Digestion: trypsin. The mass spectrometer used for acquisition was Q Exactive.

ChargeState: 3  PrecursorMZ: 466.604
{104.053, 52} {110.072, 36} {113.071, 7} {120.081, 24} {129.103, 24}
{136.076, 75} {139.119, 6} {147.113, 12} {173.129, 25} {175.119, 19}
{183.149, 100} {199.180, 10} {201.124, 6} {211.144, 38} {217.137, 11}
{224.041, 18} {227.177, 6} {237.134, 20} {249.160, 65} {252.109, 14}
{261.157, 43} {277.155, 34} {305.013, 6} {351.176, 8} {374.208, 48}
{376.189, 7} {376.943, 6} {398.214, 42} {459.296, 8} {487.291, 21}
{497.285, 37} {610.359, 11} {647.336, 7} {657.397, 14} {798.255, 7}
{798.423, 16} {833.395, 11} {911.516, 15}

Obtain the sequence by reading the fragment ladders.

A precursor at m/z 466.604 with charge 3+ means a neutral mass of 1396.790 Da.

y series, reading in from the C-terminus, initial value water plus a proton (19.018):
y1 147.113: +128.095 = K
y2 261.157: +114.044 = N
y3 398.214: +137.057 = H
y4 497.285: +99.071 = V
y5 610.359: +113.074 = L/I
y7 798.423: +188.064 = maybe G + M, or S + T; order not shown
y8 911.516: +113.093 = L/I
Interval from the last y ion to the full peptide (MH+): 486.28 = a gap (residues unknown)

b series | from N-terminus | start H+ (1.007):
b2 211.144: +210.137 = maybe L/I + P; order not shown
b3 374.208: +163.064 = Y
b4 487.291: +113.083 = L/I
b6 657.397: +170.106 = maybe A + V, or G + L/I; order not shown

Across the two ladders, b 657.397 to the complement of y 798.423: 57.02 = G
Across the two ladders, b 657.397 to the complement of y 610.359: 131.05 = M

Partial sequence: [210.137]YLLGMLVHNK. Leu and Ile weigh the same, so both are written L.

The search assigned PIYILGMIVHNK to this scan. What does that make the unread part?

210.137: PI, 210.137 by calculation
Peptide mass: 1396.790 Da (calculated).

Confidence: 99%
Assigned peaks: 104.053 -> immonium M, 110.072 -> immonium H, 129.103 -> y1-H2O, 136.076 -> immonium Y, 147.113 -> y1, 183.149 -> a2, 199.180 -> int. IL-CO, 211.144 -> b2, 227.177 -> int. IL, 237.134 -> int. VH, 249.160 -> int. IY-CO, 252.109 -> int. HN, 261.157 -> y2, 277.155 -> int. IY, 351.176 -> int. VHN, 374.208 -> b3, 398.214 -> y3, 459.296 -> a4, 487.291 -> b4, 497.285 -> y4, 610.359 -> y5, 657.397 -> b6, 798.423 -> y7, 911.516 -> y8